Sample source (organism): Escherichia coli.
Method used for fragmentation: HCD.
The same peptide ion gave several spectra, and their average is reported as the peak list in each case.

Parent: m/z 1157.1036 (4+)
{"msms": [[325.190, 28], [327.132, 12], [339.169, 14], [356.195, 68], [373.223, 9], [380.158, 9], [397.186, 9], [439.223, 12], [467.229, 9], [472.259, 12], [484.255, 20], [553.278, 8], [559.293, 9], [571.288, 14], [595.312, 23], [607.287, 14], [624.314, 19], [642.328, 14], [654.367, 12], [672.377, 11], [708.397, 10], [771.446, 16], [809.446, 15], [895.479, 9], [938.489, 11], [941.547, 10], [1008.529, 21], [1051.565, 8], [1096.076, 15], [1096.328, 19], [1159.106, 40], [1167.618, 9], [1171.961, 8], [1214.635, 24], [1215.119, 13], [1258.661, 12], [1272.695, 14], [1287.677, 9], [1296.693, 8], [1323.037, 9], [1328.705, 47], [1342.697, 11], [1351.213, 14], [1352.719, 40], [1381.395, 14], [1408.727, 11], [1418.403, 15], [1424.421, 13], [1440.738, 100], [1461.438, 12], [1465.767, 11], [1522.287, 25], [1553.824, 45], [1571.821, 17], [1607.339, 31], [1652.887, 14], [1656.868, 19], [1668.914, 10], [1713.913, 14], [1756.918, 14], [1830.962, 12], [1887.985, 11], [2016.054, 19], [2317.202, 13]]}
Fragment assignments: 439.223 = y3, 595.312 = y5, 708.397 = y6, 809.446 = y7, 938.489 = y8, 1051.565 = y9, 1214.635 = y10, 1440.738 = y12, 1553.824 = y13, 1652.887 = y14, 895.479 = y15(2+), 2016.054 = y17, 1008.529 = y17(2+), 2317.202 = y20, 1159.106 = y20(2+), 1351.213 = y23(2+), 1408.727 = y24(2+), 1522.287 = y26(2+), 1571.821 = y27(2+), 1607.339 = y28(2+), 1656.868 = y29(2+), 1756.918 = y31(2+), 1258.661 = y33(3+), 1328.705 = y35(3+), 1381.395 = y37(3+), 356.195 = b3, 484.255 = b4, 571.288 = b5, 642.328 = b6, 1342.697 = y23-17(2+), 339.169 = b3-17, 467.229 = b4-17, 553.278 = b5-18, 624.314 = b6-18, 325.190 = internal PIN, 472.259 = internal PINF, 559.293 = internal PINFS, 672.377 = internal PINFSL
Call: NLQQSAPINFSLVAVNLDQKQPGFPEHVLPEYLETLGVEYK [almost certain]
Modified residues: none
Formula: C212H326N52O64
Share of listed intensity explained: 71%
Order not shown by the fragments: N1-Q3, P7-I8, N9-F10, S11-L12, N16-L17, Q19-Q21, P22-F24, P25-E26, P30-E31, G37-V38, E39-K41